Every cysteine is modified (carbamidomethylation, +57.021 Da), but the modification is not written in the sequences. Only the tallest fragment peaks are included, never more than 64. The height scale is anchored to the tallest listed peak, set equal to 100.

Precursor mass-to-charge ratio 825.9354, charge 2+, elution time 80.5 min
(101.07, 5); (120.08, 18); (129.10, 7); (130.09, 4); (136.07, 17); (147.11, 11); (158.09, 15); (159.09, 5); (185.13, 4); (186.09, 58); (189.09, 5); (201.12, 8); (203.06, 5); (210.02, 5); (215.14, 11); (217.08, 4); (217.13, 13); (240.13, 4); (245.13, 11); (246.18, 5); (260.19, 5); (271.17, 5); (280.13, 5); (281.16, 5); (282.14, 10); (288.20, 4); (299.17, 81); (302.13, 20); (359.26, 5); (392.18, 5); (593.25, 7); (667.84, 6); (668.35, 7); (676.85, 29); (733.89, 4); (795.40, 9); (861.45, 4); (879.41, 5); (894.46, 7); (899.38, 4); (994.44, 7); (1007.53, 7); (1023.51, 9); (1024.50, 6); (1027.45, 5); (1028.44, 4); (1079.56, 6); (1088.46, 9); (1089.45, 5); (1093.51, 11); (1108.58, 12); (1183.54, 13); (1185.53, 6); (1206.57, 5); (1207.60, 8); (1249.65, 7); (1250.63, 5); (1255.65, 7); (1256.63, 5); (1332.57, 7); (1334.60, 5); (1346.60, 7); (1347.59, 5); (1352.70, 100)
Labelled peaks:
* 147.11 = y1 +K
* 260.19 = y2 +L
* 359.26 = y3 +V
* 1007.53 = y8
* 1108.58 = y9 +T
* 1255.65 = y10 +F
* 1352.70 = y11 +P
* 676.85 = y11^2
* 186.09 = b2 +NA
* 299.17 = b3 +I
* 129.10 = y1-H2O
* 130.09 = y1-NH3
* 667.84 = y11-H2O^2
* 281.16 = b3-H2O
* 282.14 = b3-NH3
* 158.09 = a2
* 271.17 = a3
* 185.13 = int. AI
* 217.13 = int. PF-CO
* 245.13 = int. PF
* 101.07 = imm(Q)
* 120.08 = imm(F)
* 136.07 = imm(Y)
* 668.35 = y11-H2O^2+i
Best match: NAIPFTYEQLDVLK
How sure: confident
Modified residues: none | Chemical formula: C77H119N17O23 | Theoretical neutral mass: 1649.8665 Da | Matched intensity: 63% | Bond coverage: 8 of 13 | Precursor neutral mass: 1649.856 Da | Termini: one end was not made by the enzyme | Residues the ladder does not order: N1-A2, Y7-D11

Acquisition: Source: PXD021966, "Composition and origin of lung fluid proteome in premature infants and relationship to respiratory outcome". This sample is of Homo sapiens origin. Sample conditions: material: tracheal aspirate; clinical group: intubated premature infant with lung injury. Proteolysis: trypsin. The instrument was Q Exactive, and the fragmentation method was HCD.